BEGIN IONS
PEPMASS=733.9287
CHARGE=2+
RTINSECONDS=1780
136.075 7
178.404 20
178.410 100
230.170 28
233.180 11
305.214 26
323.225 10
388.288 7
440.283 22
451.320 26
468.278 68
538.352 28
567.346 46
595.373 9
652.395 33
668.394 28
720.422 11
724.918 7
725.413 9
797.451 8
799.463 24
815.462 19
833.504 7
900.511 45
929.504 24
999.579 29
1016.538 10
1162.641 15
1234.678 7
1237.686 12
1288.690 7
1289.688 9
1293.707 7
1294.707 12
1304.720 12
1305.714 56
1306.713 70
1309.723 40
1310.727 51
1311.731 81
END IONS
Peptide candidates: {"(+304.21)-YVTFNSK(+304.21)": "99%"}
Modifications: a TMTpro tag on the N-terminus and a TMTpro tag on K7 | Bonds covered: 6 of 6 | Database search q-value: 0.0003 | Source protein: Sodium-coupled neutral amino acid symporter 1 (SLC38A1, Q9H2H9) | Species: Homo sapiens | Precursor neutral mass: 1465.843 Da | Order not fixed by the main ion series: none
Labelled peaks: 468.28 (b1), 567.35 (b2), 900.51 (y5), 652.40 (y3), 999.58 (y6), 538.35 (y2), 668.39 (b3), 305.21 (tag ion), 451.32 (y1), 929.50 (b5), 799.46 (y4), 440.28 (a1), 815.46 (b4), 1016.54 (b6), 725.41 (precursor-NH3++), 797.45 (b4-H2O), 136.08 (imm. Y), 724.92 (precursor-H2O++)

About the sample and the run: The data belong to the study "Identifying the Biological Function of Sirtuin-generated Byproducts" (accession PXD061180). Material from Homo sapiens was analysed. Recorded for this sample: strain: HCT116; material: cell lysate; extract: soluble fraction after 48-58 °C heat gradient; multiplexed treatments: water control, O-acetyl-ADP-ribose, ADP-ribose, nicotinamide, NAD, AMP (1 mM each). Protease: trypsin. Recorded with HCD fragmentation (instrument: Orbitrap Fusion Lumos).